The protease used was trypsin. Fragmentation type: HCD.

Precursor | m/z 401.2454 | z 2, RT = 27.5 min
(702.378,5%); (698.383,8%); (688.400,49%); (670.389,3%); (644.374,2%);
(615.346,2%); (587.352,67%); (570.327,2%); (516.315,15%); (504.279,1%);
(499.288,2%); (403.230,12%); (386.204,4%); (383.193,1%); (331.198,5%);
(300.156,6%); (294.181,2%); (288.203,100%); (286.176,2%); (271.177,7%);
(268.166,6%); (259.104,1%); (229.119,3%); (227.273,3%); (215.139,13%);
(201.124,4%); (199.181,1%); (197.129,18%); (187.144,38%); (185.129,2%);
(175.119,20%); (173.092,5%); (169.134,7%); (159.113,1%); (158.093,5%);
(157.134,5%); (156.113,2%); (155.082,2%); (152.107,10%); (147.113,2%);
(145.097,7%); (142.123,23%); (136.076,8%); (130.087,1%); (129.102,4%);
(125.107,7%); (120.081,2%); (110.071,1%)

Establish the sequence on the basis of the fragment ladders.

Since the precursor at m/z 401.2454 has charge 2+, its neutral mass is 800.476 Da.

y ladder from the C-terminus, baseline water + proton = 19.018:
y1 175.119: +156.101 = R
y2 288.203: +113.084 = L/I
y3 403.230: +115.027 = D
y4 516.315: +113.085 = L/I
y5 587.352: +71.037 = A
y6 688.400: +101.048 = T
Step from the final y ion to the whole peptide (MH+): 113.08 = L/I

Here is the b series, read from the N-terminus and starting from a proton (1.007):
b2 215.139: +214.132 = tentatively L/I + T, order unknown
b3 286.176: +71.037 = A

matched_peptide = LTALDLR; calculated_mass = 800.476 Da. The steps do not tell L from I, so the letters chosen there are not shown by the ladders.

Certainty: near certain
Ions assigned: 175.12 (y1), 288.20 (y2), 403.23 (y3), 516.32 (y4), 587.35 (y5), 294.18 (y5^2), 688.40 (y6), 215.14 (b2), 286.18 (b3), 158.09 (y1-NH3), 271.18 (y2-NH3), 386.20 (y3-NH3), 499.29 (y4-NH3), 570.33 (y5-NH3), 670.39 (y6-H2O), 197.13 (b2-H2O), 268.17 (b3-H2O), 187.14 (a2), 145.10 (internal-TA-CO), 155.08 (internal-TA-H2O), 157.13 (internal-AL-CO), 173.09 (internal-TA), 185.13 (internal-AL), 201.12 (internal-LD-CO), 229.12 (internal-LD), 300.16 (internal-ALD)